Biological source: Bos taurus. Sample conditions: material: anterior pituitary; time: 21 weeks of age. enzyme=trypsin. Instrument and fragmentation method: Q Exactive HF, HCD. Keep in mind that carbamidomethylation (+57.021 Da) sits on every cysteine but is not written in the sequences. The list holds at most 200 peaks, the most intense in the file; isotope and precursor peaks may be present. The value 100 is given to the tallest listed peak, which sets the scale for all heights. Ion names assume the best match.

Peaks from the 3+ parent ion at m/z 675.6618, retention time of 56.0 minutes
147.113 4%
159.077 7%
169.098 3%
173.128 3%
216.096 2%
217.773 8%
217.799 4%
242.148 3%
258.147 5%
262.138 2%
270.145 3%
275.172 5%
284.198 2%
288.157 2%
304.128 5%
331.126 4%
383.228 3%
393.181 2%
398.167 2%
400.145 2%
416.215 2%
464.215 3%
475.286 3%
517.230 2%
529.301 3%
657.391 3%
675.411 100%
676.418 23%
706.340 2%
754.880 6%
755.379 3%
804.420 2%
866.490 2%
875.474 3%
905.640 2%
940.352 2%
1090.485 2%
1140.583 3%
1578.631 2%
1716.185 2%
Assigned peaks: 147.113: y1; 159.077: b2; 216.096: b3; 262.138: y2; 331.126: b4; 393.181: y3; 400.145: b5-H2O; 464.215: y4; 517.230: b6; 706.340: y13^2; 754.880: y14^2; 755.379: y14^2 13C; 804.420: y7; 875.474: y8; 1140.583: y10
Peptide matches:
1) TGGDSVPAEAHQALQVAMDK (confidence 0.99)
Modifications: none
Chemical formula: C84H137N25O31S
Theoretical neutral mass: 2023.9633 Da
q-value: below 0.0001
Species: Bos taurus
Residues the ladder does not order: T1-G2, S5-V6, A8-A10, H11-Q12, L14-V16